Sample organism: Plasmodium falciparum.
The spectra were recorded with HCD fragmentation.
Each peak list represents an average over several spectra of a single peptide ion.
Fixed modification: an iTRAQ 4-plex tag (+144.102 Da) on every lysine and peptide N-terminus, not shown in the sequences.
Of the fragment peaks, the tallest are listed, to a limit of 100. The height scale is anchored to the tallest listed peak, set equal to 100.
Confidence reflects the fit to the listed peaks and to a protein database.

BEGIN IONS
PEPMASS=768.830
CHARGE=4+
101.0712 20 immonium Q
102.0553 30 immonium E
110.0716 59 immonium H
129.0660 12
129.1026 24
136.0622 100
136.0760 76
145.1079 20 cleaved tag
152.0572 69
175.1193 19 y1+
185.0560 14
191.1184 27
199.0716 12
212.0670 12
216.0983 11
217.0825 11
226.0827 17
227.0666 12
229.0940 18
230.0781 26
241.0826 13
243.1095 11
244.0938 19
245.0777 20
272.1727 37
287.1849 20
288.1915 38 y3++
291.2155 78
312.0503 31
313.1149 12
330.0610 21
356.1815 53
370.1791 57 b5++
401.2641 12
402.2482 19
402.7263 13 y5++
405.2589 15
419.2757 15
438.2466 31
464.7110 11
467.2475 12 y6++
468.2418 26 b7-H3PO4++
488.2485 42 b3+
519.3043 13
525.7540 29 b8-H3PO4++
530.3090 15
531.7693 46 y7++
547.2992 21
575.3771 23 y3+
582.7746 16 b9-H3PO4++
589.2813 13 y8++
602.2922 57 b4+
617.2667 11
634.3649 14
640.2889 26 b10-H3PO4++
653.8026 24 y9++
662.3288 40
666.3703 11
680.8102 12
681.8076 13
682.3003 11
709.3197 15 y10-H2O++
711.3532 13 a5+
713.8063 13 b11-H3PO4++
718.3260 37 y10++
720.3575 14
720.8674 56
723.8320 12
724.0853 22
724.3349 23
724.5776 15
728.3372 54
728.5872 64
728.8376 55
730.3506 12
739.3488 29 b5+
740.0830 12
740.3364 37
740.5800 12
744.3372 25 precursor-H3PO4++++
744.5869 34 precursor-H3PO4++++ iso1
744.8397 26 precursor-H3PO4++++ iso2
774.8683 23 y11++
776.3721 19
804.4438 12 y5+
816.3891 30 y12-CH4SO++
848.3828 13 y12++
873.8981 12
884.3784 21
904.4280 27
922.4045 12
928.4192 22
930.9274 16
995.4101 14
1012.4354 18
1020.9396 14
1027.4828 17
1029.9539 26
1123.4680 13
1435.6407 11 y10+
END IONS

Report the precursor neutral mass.
3071.291 Da, the result of (m/z minus 1.00728) times 4.

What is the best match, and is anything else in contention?
1. VEDNHLT[Phospho]DNDM[Oxidation]IEEDEENDQKR (99%)

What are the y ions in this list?
y1, y3, y5, y6, y7, y8, y9, y10, y11 and y12.

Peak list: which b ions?
b3, b4 and b5.

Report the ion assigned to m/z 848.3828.
m/z 848.3828 corresponds to y12++, i.e. the last 12 residues (MIEEDEENDQKR), charge 2+.